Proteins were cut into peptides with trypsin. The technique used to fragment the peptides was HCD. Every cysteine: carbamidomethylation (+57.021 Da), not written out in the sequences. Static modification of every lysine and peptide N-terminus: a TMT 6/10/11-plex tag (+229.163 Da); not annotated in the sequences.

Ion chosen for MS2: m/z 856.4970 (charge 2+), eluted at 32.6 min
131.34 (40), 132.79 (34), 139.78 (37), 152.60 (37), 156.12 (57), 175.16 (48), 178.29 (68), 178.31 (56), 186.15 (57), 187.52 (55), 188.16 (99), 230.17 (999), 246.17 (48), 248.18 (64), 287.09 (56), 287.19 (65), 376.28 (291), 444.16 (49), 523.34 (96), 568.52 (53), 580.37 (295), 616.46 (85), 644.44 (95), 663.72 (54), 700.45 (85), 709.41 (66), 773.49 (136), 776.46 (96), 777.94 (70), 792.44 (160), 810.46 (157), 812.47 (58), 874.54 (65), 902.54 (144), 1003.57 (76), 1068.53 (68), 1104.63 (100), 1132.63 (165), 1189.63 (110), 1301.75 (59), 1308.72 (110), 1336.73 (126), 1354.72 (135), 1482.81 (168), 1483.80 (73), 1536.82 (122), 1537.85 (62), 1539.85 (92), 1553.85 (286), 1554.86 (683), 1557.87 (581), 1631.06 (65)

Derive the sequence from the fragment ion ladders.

The precursor ion at m/z 856.4970 carries charge 2+, so its neutral mass is 1710.979 Da.

Here is the y series, read from the C-terminus and starting from water plus a proton (19.018):
y1 376.28: +357.26 = K(+229.16)
y2 523.34: +147.06 = F
y3 580.37: +57.03 = G
y4 709.41: +129.04 = E
y5 810.46: +101.05 = T
y7 1068.53: +258.07 = perhaps E + E
Mass difference, last y ion to MH+: 643.46 = possibly G + K(+229.16), after taking off the terminal +229.16 (order not shown)

b ladder (N-terminus first), start = proton (1.007):
b1 287.19: +286.18 = G with the terminal +229.16
b2 644.44: +357.25 = K(+229.16)
b3 773.49: +129.05 = E
b4 902.54: +129.05 = E
b5 1003.57: +101.03 = T
b6 1132.63: +129.06 = E
b8 1336.73: +204.10 = possibly F + G (order not shown)
From the end of the b ladder to the whole peptide (MH+, less water): 357.25 = K(+229.16)

The matched sequence, GKEETEGFK, has a theoretical mass of 1710.976 Da.

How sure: 0.99
What each peak is: {"cleaved tag": 230.17, "y3": 580.37, "y1": 376.28, "b6": 1132.63, "y5-H2O": 792.44, "y5": 810.46, "b4": 902.54, "b3": 773.49, "b8": 1336.73, "a8": 1308.72, "b7": 1189.63, "a6": 1104.63, "y2": 523.34, "b2": 644.44, "a2": 616.46, "b5": 1003.57, "y7": 1068.53, "y4": 709.41, "b1": 287.19, "a4": 874.54}